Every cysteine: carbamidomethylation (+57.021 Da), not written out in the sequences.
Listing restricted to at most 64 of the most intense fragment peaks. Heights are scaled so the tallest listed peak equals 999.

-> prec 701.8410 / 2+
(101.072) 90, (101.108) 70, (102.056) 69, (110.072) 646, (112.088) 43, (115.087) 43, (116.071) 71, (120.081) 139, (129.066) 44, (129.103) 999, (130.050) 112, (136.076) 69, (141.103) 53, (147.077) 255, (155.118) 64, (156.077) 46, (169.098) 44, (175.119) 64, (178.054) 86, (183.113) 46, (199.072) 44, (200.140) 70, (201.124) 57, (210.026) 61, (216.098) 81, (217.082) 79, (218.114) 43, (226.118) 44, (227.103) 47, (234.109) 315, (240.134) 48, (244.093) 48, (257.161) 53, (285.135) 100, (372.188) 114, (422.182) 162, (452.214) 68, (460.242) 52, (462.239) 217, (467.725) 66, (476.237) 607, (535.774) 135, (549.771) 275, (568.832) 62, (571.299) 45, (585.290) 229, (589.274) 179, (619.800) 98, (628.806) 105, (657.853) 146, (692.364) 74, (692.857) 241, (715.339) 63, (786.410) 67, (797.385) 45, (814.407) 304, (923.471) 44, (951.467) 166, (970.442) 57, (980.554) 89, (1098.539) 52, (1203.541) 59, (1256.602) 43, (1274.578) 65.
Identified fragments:
147.077: y1+
234.109: y2+
452.214: y4+
589.274: y5+
1203.541: y11+
1274.578: y12+
200.140: b2+
257.161: b3+
372.188: b4+
715.339: b7+
814.407: b8+
951.467: b9+
476.237: b9++
1098.539: b10+
549.771: b10++
585.290: b11++
1256.602: b12+
628.806: b12++
129.066: y1-H2O+
130.050: y1-NH3+
216.098: y2-H2O+
217.082: y2-NH3+
183.113: b2-NH3+
240.134: b3-NH3+
285.135: b6-H2O++
797.385: b8-NH3+
467.725: b9-NH3++
619.800: b12-H2O++
101.108: a1+
786.410: a8+
923.471: a9+
244.093: internal DQ
101.072: immonium Q
110.072: immonium H
120.081: immonium F
Best hit: KAGDQSQVHFASQ - 0.99
Modifications: none
Formula: C59H91N19O21
Error: +2.7 ppm
Backbone bonds with an ion: 10 of 12
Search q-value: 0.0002
Order taken from the database: Q5-Q7

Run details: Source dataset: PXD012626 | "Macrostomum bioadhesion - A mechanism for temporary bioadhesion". Taxonomy: Macrostomum lignano. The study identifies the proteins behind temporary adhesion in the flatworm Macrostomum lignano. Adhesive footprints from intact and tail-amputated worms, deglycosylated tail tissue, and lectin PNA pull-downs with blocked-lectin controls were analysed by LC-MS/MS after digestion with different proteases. Sample details: strain: DV1; material: tail tissue; extract: deglycosylated. Proteolysis was carried out with Lys-N. Instrument and fragmentation method: Q Exactive, HCD.